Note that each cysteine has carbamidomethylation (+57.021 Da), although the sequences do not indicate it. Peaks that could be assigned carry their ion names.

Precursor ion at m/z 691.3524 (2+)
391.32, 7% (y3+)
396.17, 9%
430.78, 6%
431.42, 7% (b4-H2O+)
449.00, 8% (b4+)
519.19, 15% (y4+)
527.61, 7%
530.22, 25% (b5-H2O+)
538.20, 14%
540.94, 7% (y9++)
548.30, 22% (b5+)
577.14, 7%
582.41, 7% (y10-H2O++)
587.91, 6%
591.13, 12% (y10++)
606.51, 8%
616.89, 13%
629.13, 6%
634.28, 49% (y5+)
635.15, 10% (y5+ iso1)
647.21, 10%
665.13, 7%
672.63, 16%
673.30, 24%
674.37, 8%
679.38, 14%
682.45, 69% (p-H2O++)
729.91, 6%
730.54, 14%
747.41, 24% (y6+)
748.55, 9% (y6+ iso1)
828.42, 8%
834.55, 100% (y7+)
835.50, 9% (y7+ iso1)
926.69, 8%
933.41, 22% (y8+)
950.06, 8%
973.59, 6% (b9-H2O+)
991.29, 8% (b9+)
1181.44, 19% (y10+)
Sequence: TVTFVSLDQTDR, very high, 99%
Modifications: none; Mass error: +1.3 ppm; Bonds covered: 8 of 11; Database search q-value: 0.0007; Termini: one end was not made by the enzyme

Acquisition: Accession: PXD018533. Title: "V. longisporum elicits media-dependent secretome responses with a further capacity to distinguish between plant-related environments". In terms of species, the sample is from Verticillium longisporum. Conditions of this sample: strain: Vl43; material: culture supernatant (exoproteome); medium: simulated xylem medium; time: 4 days in test medium after 4 days pre-culture. The protein sample was treated with trypsin for digestion. Fragmentation was carried out by CID, with LTQ Orbitrap Velos as the instrument. Fragments were measured at unit resolution, so match them within 0.5 m/z.